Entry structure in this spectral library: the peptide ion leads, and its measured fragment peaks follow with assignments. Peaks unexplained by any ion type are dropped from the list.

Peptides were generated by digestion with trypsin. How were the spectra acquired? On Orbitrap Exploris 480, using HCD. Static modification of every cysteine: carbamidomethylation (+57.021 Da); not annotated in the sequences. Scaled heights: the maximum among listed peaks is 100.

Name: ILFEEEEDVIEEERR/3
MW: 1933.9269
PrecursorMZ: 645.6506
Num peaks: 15
120.079 41 imm. F
175.116 10 y1
199.178 58 a2
227.174 17 b2
331.218 10 y2
465.747 19 y7^2
587.776 7 y9^2
588.274 8 y9^2+i
652.301 18 y10^2
716.819 13 y11^2
781.342 30 y12^2
814.405 9 y6-NH3
854.877 100 y13^2
911.425 15 y14^2
911.925 19 y14^2+i
Reliability: 99%

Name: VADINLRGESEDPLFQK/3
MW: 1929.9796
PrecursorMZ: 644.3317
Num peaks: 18
120.079 46 imm. F
129.101 30 y1-H2O
130.085 15 y1-NH3
143.116 96 a2
147.111 31 y1
171.111 64 b2
257.158 21 y2-H2O
258.141 28 a3
275.168 25 y2
286.136 35 b3
422.235 39 y3
615.341 9 y5-NH3
632.370 100 y5
766.882 21 y13^2
823.419 17 y14^2
823.922 21 y14^2+i
880.936 49 y15^2
916.453 47 y16^2
Reliability: 99%